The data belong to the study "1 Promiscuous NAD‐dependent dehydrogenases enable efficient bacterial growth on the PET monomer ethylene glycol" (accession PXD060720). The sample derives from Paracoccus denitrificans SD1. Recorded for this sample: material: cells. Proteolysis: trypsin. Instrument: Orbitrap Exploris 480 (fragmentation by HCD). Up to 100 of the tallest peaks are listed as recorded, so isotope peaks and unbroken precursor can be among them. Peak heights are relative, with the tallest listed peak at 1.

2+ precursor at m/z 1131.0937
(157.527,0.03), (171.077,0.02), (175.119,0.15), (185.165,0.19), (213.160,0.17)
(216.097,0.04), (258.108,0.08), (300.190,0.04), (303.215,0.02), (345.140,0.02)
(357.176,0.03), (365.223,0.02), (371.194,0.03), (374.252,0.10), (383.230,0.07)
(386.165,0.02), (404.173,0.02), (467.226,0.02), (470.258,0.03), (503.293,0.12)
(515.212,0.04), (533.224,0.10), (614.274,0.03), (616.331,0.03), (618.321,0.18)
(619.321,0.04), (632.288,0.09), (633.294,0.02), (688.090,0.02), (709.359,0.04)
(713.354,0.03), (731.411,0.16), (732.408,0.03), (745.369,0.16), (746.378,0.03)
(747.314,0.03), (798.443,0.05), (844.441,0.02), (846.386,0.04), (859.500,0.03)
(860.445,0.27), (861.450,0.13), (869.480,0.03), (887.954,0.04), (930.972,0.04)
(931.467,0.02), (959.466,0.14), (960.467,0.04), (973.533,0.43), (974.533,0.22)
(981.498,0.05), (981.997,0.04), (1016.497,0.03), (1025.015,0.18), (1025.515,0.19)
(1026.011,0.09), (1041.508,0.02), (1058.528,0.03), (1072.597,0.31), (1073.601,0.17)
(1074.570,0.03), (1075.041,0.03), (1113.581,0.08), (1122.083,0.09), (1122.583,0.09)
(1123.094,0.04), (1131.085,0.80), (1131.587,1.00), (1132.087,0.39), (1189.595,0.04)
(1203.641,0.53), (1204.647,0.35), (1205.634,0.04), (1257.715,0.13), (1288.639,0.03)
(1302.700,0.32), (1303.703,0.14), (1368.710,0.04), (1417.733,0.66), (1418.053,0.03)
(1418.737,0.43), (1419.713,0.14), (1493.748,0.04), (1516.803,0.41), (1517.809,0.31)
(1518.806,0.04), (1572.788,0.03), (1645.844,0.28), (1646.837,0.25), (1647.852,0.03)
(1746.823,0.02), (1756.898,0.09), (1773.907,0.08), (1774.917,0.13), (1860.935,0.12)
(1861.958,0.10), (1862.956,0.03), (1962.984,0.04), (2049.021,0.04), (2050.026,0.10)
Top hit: IVSTSQEVDVMVLEIDEAKR [fairly high]
Precursor mass error: +4.8 ppm
Backbone bonds with an ion: 18 of 19
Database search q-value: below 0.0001
Protein match: 30S ribosomal protein S1 (Pden_3786, A1B8K8)
Location: 338-357
Residues whose order the peaks leave open: I1-V2
Labelled peaks:
| m/z | ion |
|---|---|
| 175.119 | y1 |
| 185.165 | a2 |
| 213.160 | b2 |
| 216.097 | internal SQ |
| 258.108 | internal QE |
| 300.190 | b3 |
| 303.215 | y2 |
| 345.140 | internal SQE |
| 357.176 | internal QEV |
| 374.252 | y3 |
| 383.230 | b4-H2O |
| 470.258 | b5-H2O |
| 503.293 | y4 |
| 616.331 | b6 |
| 618.321 | y5 |
| 619.321 | y5 iso1 |
| 731.411 | y6 |
| 732.408 | y6 iso1 |
| 745.369 | b7 |
| 746.378 | b7 iso1 |
| 844.441 | b8 |
| 860.445 | y7 |
| 861.450 | y7 iso1 |
| 930.972 | y16^2+ |
| 931.467 | a9 |
| 959.466 | b9 |
| 960.467 | b9 iso1 |
| 973.533 | y8 |
| 974.533 | y8 iso1 |
| 981.498 | y17^2+ |
| 981.997 | y17^2+ iso1 |
| 1016.497 | y18-NH3^2+ |
| 1025.015 | y18^2+ |
| 1025.515 | y18^2+ iso1 |
| 1026.011 | y18^2+ iso2 |
| 1041.508 | b10-NH3 |
| 1058.528 | b10 |
| 1072.597 | y9 |
| 1073.601 | y9 iso1 |
| 1122.083 | p-H2O^2+ |
| 1122.583 | p-H2O^2+ iso1 |
| 1123.094 | p-H2O^2+ iso2 |
| 1131.085 | p^2+ |
| 1131.587 | p^2+ iso1 |
| 1132.087 | p^2+ iso2 |
| 1203.641 | y10 |
| 1204.647 | y10 iso1 |
| 1288.639 | b12 |
| 1302.700 | y11 |
| 1303.703 | y11 iso1 |
| 1417.733 | y12 |
| 1418.737 | y12 iso1 |
| 1516.803 | y13 |
| 1517.809 | y13 iso1 |
| 1518.806 | y13 iso2 |
| 1645.844 | y14 |
| 1646.837 | y14 iso1 |
| 1647.852 | y14 iso2 |
| 1756.898 | y15-NH3 |
| 1773.907 | y15 |
| 1774.917 | y15 iso1 |
| 1860.935 | y16 |
| 2049.021 | y18 |